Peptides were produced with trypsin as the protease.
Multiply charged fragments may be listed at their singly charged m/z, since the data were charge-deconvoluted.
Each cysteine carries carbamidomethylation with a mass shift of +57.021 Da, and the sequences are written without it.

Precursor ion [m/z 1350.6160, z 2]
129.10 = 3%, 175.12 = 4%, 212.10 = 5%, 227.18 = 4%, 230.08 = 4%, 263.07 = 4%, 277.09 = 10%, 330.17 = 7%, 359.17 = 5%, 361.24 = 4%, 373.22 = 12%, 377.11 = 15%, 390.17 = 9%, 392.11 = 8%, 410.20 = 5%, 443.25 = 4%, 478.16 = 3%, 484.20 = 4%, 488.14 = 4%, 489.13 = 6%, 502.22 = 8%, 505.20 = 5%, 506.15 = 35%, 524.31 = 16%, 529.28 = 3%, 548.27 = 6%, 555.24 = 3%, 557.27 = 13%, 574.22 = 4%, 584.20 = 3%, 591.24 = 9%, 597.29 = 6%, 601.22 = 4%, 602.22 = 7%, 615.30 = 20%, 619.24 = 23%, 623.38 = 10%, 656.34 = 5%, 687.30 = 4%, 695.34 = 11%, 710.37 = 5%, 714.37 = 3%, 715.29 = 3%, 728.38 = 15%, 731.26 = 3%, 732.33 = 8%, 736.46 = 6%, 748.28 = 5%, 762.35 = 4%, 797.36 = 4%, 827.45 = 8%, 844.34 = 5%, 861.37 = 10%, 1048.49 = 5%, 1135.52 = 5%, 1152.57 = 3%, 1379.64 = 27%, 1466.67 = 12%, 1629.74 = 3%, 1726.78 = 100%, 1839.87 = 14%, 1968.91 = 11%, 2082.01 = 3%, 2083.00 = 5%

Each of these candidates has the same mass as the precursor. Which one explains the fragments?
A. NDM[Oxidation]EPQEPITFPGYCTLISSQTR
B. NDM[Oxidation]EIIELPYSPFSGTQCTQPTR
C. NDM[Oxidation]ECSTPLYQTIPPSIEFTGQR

The answer is B. Number of matched b and y ions: 5 for A, 18 for B and 4 for C.

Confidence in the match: 0.99
Labelled peaks: 175.12 is y1; 227.18 is II internal; 230.08 is b2; 263.07 is DM[Oxidation] internal; 277.09 is M[Oxidation]E internal; 373.22 is y3; 377.11 is b3; 390.17 is M[Oxidation]EI internal; 392.11 is DM[Oxidation]E internal; 478.16 is a4; 488.14 is b4-H2O; 489.13 is b4-NH3; 505.20 is DM[Oxidation]EI internal; 506.15 is b4; 555.24 is b5-CH4SO; 591.24 is a5; 602.22 is b5-NH3; 619.24 is b5; 715.29 is b6-NH3; 732.33 is b6; 762.35 is y6; 797.36 is b7-CH4SO; 844.34 is b7-NH3; 861.37 is b7; 1048.49 is y9; 1135.52 is y10; 1379.64 is y12; 1466.67 is y13; 1629.74 is y14; 1726.78 is y15; 1839.87 is y16; 1968.91 is y17; 2082.01 is y18; 2083.00 is y18+i